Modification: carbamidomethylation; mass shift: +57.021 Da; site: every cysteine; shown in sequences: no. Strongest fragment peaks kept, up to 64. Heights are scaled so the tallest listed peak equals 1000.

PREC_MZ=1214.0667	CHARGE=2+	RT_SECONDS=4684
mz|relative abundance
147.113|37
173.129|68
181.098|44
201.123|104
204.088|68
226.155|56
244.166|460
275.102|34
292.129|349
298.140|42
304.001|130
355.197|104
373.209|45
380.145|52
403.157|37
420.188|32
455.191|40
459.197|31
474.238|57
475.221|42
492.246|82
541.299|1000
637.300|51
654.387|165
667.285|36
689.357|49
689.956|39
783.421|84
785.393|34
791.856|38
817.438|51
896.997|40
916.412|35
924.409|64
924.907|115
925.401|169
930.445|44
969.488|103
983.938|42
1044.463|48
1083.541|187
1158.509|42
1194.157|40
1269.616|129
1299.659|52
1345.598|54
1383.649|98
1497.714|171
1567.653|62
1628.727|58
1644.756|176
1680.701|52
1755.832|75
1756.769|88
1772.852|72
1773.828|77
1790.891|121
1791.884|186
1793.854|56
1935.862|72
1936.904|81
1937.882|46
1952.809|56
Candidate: TVYQYQFNNWNGEELPAEPK
How sure: very high, 99%
Mods: none
Chemical formula: C111H155N27O35
Precursor error: +0.4 ppm
Intensity explained: 65%
Source protein: Receptor-type tyrosine-protein phosphatase C (PTPRC, A0AAA9S9Q3)
Species: Bos taurus
Measured neutral mass: 2426.119 Da
Residues whose order the peaks leave open: T1-V2, Y3-Q4, G12-E13, P16-A17
Interpreted peaks: 147.113 y1, 244.166 y2, 373.209 y3, 541.299 y5, 654.387 y6, 783.421 y7, 969.488 y9, 1083.541 y10, 1269.616 y11, 1383.649 y12, 1497.714 y13, 1644.756 y14, 1772.852 y15, 1935.862 y16, 201.123 b2, 492.246 b4, 930.445 b7, 1044.463 b8, 1158.509 b9, 226.155 y2-H2O, 355.197 y3-H2O, 1755.832 y15-NH3, 474.238 b4-H2O, 475.221 b4-NH3, 637.300 b5-H2O, 173.129 a2, 292.129 int(YQ), 298.140 int(PAE), 420.188 int(QYQ), 455.191 int(YQY)

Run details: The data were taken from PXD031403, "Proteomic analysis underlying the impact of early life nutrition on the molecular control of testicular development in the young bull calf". The sample material stems from Bos taurus. The sample: material: testes parenchyma. The protease here was trypsin. The spectra come from Q Exactive, and fragmentation was by HCD.